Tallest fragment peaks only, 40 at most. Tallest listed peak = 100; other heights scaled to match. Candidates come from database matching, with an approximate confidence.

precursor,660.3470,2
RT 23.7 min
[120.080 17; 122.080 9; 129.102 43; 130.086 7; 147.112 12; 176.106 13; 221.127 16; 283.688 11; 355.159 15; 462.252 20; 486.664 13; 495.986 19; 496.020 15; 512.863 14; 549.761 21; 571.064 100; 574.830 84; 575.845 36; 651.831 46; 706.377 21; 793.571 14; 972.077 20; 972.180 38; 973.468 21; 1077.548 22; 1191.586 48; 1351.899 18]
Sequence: KNELEMIDTVK
Confidence in the match: 99%
Alternative assignments: none close
PTMs: none
Formula: C56H98N14O20S
Calculated monoisotopic mass: 1318.6803 Da
Share of listed intensity explained: 36%
Cleavages seen: 6 of 10
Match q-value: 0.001
Observed mass: 1318.679 Da
Residues the ladder does not order: E3-E5, M6-I7, T9-V10
Peak labels:
147.112  y(1)+
462.252  y(4)+
706.377  y(6)+
1077.548  y(9)+
1191.586  y(10)+
973.468  b(8)+
129.102  y(1)-H2O+
130.086  y(1)-NH3+
355.159  b(3)-NH3+
651.831  parent-NH3++

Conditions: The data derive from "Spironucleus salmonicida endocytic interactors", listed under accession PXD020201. Sampled organism(s): Spironucleus salmonicida. Peptides were generated by digestion with trypsin. Analysis was carried out on Orbitrap Fusion Lumos.